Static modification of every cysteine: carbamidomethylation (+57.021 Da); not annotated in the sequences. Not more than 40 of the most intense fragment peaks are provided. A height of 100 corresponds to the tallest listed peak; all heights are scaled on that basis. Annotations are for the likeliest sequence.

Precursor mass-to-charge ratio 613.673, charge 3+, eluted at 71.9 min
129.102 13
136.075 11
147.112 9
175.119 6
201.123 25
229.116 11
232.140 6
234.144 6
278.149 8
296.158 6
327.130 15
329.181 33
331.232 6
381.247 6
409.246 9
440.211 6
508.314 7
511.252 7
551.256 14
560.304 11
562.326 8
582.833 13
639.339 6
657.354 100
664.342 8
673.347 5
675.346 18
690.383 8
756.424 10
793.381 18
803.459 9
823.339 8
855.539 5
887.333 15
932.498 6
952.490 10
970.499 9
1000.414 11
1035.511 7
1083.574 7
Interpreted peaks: 657.35 y(7), 329.18 y(7)++, 201.12 y(2)-NH3, 675.35 b(6), 327.13 internal PGGD, 129.10 a(2), 582.83 y(12)++, 136.08 imm(Y), 229.12 internal DL, 560.30 y(6), 756.42 y(8), 952.49 b(9)-H2O, 147.11 y(1), 409.25 internal PPTI, 970.50 b(9), 278.15 internal PPT-H2O, 511.25 internal PGGDLA, 508.31 internal PPTIV, 1083.57 b(10), 440.21 internal PGGDL, 639.34 y(7)-H2O, 331.23 y(3), 296.16 internal PPT
Candidate sequences: {"VGINYQPPTIVPGGDLAK": "probable, 90%"}
Modified residues: none | Elemental formula: C84H135N21O25 | Theoretical neutral mass: 1837.9938 Da | Cleavages seen: 7 of 17 | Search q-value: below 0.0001

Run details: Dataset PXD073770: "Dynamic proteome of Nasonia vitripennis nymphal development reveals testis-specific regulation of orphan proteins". The sample was obtained from Nasonia vitripennis. The digest was prepared with trypsin. These spectra were measured on Q Exactive HF.